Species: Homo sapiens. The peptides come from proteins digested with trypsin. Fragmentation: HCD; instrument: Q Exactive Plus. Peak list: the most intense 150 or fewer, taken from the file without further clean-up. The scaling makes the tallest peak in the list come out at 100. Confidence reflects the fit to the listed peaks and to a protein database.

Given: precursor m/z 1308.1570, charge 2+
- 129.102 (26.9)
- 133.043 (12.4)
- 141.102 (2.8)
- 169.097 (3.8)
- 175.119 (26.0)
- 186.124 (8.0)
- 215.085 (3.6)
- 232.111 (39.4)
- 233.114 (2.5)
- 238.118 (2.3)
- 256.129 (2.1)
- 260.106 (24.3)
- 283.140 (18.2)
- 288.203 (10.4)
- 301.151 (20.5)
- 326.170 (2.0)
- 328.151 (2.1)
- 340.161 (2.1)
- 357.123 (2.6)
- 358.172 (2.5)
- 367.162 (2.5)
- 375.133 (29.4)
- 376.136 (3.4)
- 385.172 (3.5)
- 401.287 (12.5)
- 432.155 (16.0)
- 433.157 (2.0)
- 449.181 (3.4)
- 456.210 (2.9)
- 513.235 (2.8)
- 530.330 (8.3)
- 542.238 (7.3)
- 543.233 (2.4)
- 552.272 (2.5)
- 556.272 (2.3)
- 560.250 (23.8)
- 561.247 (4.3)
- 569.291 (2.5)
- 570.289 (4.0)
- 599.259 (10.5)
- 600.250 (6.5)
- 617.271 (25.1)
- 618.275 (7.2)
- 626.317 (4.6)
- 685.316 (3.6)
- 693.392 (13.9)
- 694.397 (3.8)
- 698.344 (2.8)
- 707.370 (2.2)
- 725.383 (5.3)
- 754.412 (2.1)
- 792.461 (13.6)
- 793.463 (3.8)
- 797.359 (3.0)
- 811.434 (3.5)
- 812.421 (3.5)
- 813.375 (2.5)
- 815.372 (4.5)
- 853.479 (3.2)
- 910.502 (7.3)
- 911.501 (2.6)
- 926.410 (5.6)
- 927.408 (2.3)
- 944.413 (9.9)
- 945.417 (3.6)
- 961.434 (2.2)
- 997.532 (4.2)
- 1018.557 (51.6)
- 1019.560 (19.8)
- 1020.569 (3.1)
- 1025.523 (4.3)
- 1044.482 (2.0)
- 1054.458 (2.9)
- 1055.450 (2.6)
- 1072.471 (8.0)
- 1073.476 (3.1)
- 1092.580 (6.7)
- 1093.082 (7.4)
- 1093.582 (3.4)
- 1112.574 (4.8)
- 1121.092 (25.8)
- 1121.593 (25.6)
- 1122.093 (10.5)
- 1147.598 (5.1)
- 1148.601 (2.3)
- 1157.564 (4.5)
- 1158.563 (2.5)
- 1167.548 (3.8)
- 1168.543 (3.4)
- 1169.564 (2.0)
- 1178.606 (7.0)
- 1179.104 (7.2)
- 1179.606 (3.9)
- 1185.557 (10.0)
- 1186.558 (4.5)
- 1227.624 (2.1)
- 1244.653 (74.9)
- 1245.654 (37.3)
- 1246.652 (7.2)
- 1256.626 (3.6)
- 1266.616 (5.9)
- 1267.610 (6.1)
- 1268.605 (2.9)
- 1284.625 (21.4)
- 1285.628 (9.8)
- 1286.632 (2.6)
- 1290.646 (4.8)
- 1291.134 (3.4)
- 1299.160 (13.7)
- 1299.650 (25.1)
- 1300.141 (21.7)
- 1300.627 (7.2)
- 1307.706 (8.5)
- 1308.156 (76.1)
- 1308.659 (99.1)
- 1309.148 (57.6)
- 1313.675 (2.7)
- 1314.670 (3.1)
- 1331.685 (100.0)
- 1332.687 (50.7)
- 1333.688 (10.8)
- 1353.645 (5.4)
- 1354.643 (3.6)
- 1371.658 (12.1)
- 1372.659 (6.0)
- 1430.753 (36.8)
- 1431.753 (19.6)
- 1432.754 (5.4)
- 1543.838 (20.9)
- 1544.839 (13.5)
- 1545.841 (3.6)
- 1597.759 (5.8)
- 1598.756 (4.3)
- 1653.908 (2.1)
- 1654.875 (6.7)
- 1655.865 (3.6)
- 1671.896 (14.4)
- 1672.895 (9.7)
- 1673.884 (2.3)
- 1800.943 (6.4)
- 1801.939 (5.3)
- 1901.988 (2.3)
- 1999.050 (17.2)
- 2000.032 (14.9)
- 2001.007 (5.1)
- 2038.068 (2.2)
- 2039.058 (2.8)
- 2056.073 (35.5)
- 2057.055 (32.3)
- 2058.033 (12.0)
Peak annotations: y1 +R 175.119, y2 +L 288.203, y3 +I 401.287, y4 +E 530.330, y5 +Y 693.392, y6 +V 792.461, y8 +PE 1018.557, y9 +E 1147.598, y10 +P 1244.653, y11 +S 1331.685, y12 +V 1430.753, y13 +L 1543.838, y14 +Q 1671.896, y15 +E 1800.943, y16 +T 1901.988, y17 +P 1999.050, y18 +G 2056.073, y19 2+ +K 1092.580, y20 2+ +G 1121.092, y21 2+ +D 1178.606, b2 +C(+57.02)V 260.106, b3 +D 375.133, b4 +G 432.155, b5 +K 560.250, b6 +G 617.271, b8 +PT 815.372, b9 +E 944.413, b10 +Q 1072.471, b11 +L 1185.557, b12 +V 1284.625, b13 +S 1371.658, b15 +PE 1597.759, y10-NH3 1227.624, y11-H2O 1313.675, y12-NH3 2+ 707.370, y14-NH3 1654.875, y20-NH3 2+ 1112.574, b3-H2O 357.123, b5-H2O 542.238, b6-H2O 599.259, b6-NH3 600.250, b8-H2O 797.359, b9-H2O 926.410, b10-H2O 1054.458, b11-H2O 1167.548, b12-H2O 1266.616, b12-NH3 1267.610, b13-H2O 1353.645, a1 133.043, a2 232.111, a10 1044.482, a11 1157.564, a12 1256.626, prec-H2O 2+ 1299.160, prec-NH3 2+ 1299.650, prec 2+ 1308.156, GK internal 186.124, GPT-H2O internal 238.118, GPT internal 256.129, DGK internal 301.151, PEV internal 326.170, PTE internal 328.151, DGKG internal 358.172, GPTE internal 385.172, PTEQ internal 456.210, PTEQL internal 569.291, PEVYE internal 618.275, a2 isotope 233.114, b3 isotope 376.136, b4 isotope 433.157, y5 isotope 694.397, y6 isotope 793.463, b9-H2O isotope 927.408, b9 isotope 945.417, y8 isotope 1019.560, y8 2nd isotope 1020.569, b10 isotope 1073.476, y19 2+ isotope 1093.082, y19 2+ 2nd isotope 1093.582, y20 2+ isotope 1121.593, y20 2+ 2nd isotope 1122.093, y9 isotope 1148.601, a11 isotope 1158.563, b11-H2O isotope 1168.543, y21 2+ isotope 1179.104, y21 2+ 2nd isotope 1179.606, b11 isotope 1186.558, y10 isotope 1245.654, y10 2nd isotope 1246.652, b12-NH3 isotope 1268.605, b12 isotope 1285.628, b12 2nd isotope 1286.632, prec-NH3 2+ isotope 1300.141, prec 2+ isotope 1308.659, y11-H2O isotope 1314.670, y11 isotope 1332.687, y11 2nd isotope 1333.688, b13-H2O isotope 1354.643, b13 isotope 1372.659, y12 isotope 1431.753, y12 2nd isotope 1432.754, y13 isotope 1544.839, y13 2nd isotope 1545.841, b15 isotope 1598.756, y14-NH3 isotope 1655.865, y14 isotope 1672.895, y14 2nd isotope 1673.884, y15 isotope 1801.939
Peptide: C(+57.02)VDGKGPTEQLVSPEPEVYEILR
Match confidence: firm, 99%
Mods: carbamidomethylation on C1
Chemical formula: C114H183N29O39S
Share of listed intensity explained: 83%
Backbone bonds with an ion: 20 of 22
Protein match: Protein phosphatase 1B (PPM1B, O75688)
Location: 209-231
Measured neutral mass: 2614.299 Da